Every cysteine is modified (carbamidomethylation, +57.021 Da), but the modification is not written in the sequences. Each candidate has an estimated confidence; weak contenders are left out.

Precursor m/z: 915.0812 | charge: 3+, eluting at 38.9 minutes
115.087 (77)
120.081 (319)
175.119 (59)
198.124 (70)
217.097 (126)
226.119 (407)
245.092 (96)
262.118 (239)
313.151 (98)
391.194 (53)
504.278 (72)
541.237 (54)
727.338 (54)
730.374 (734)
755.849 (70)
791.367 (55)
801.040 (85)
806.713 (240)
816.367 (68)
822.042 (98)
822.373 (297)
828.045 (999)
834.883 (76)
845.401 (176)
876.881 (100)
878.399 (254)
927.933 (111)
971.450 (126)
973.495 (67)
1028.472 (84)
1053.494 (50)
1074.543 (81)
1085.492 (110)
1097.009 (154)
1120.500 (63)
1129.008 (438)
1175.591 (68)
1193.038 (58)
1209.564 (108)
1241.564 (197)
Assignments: 175.12 y1, 391.19 y3, 504.28 y4, 730.37 y6, 845.40 y7, 973.50 y8, 1074.54 y9, 1175.59 y10, 727.34 y12++, 755.85 y13++, 791.37 y14++, 834.88 y15++, 878.40 y16++, 927.93 y17++, 971.45 y18++, 1028.47 y19++, 1085.49 y20++, 1129.01 y21++, 1193.04 y22++, 1241.56 y23++, 828.05 y23+++, 262.12 b2, 1053.49 y20-CH4SO++, 1097.01 y21-CH4SO++, 1209.56 y23-CH4SO++, 245.09 b2-NH3, 198.12 int(PQ-CO), 226.12 int(PQ), 313.15 int(PQS), 541.24 int(PQSNN), 120.08 imm. F
Top hit: FNPQSNNSVSSAGM(+15.99)MTTKDPELSER
How sure: 55%
Could also be: FNPQSNNSVSSAGMM(+15.99)TTKDPELSER - 45%
The doubt is over which residue is modified.
Taxon: Sulfurospirillum multivorans
Observed mass: 2742.222 Da

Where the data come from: The study's record names Sulfurospirillum multivorans and Sulfurospirillum cavolei NBRC 109482. Conditions of this sample: material: cells; extract: crude extract, short SDS gel cleanup. Proteolytic enzyme: trypsin. Note that the data were acquired on Orbitrap Fusion with HCD fragmentation.